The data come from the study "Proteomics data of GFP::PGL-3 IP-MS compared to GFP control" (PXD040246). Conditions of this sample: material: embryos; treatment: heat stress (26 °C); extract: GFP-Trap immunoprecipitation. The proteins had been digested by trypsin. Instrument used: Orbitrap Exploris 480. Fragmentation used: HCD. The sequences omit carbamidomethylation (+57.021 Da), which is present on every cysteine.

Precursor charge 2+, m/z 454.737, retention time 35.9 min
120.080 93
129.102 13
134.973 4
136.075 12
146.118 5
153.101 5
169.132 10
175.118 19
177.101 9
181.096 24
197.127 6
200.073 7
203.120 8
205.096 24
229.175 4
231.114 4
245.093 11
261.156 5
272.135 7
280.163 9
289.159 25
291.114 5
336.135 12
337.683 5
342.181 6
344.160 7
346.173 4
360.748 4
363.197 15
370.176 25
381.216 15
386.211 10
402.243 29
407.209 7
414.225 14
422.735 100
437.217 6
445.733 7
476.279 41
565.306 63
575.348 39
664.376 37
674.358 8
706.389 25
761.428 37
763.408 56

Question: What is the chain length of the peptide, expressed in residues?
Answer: 7 residues.

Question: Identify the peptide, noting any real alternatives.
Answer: M[Oxidation]PVYLNR
How sure: very strong

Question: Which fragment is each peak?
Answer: imm(Y) at 136.075, y1 at 175.118, b2-CH4SO at 181.096, b2 at 245.093, y2-NH3 at 272.135, b3-CH4SO at 280.163, y2 at 289.159, b3 at 344.160, y6^2+ at 381.216, y3 at 402.243, parent-CH4SO^2+ at 422.735, parent-H2O^2+ at 445.733, y4 at 565.306, y5 at 664.376, y6 at 761.428

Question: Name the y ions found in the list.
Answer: y1, y2, y3, y4, y5 and y6.

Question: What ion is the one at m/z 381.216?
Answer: It is y6^2+ at m/z 381.216: the last 6 residues (PVYLNR), charge 2+.

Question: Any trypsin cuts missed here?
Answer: No missed sites.

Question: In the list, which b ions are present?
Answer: b2 and b3.